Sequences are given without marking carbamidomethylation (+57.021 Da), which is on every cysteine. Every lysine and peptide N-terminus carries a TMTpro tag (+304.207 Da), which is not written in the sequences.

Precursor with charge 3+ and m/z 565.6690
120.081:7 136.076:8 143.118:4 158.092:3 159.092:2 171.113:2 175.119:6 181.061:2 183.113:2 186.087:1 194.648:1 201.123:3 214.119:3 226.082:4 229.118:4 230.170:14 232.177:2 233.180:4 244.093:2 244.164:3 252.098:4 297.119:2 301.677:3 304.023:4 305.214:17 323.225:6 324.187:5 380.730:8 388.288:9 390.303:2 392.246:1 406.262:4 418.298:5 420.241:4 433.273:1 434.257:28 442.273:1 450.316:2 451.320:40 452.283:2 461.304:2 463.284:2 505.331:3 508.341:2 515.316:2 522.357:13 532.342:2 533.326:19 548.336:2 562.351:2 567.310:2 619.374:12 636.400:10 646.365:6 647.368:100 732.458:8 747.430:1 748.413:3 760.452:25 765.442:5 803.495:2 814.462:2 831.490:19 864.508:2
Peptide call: EVNLAVENAK [0.99]
Modifications: only the fixed ones
Molecular formula: C62[13C]14H129N15[15N]4O23
Calculated mass: 1693.9860 Da
Explained intensity: 72%
Bonds covered: 9 of 9
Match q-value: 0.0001
Protein: 4-trimethylaminobutyraldehyde dehydrogenase (Aldh9a1, Q9JLJ3)
Location: 50-59
Taxon: Rattus norvegicus
Residues the ladder does not order: none
Assignments: 451.320 [y1], 522.357 [y2], 636.400 [y3], 765.442 [y4], 864.508 [y5], 434.257 [b1], 533.326 [b2], 647.368 [b3], 760.452 [b4], 831.490 [b5], 747.430 [y4-H2O], 748.413 [y4-NH3], 515.316 [b2-H2O], 814.462 [b5-NH3], 406.262 [a1], 505.331 [a2], 619.374 [a3], 732.458 [a4], 803.495 [a5], 143.118 [internal AV-CO], 158.092 [internal NA-CO], 171.113 [internal AV], 186.087 [internal NA], 201.123 [internal VE-CO], 214.119 [internal VN], 226.082 [internal EN-H2O], 229.118 [internal VE], 244.093 [internal EN], 305.214 [intact tag]

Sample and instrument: The analysed material came from Rattus norvegicus. Recorded for this sample: strain: Wistar (RjHan:WI), male; material: liver; fraction: 2. Digestion protease: trypsin. Instrument = Q Exactive HF; fragmentation = HCD.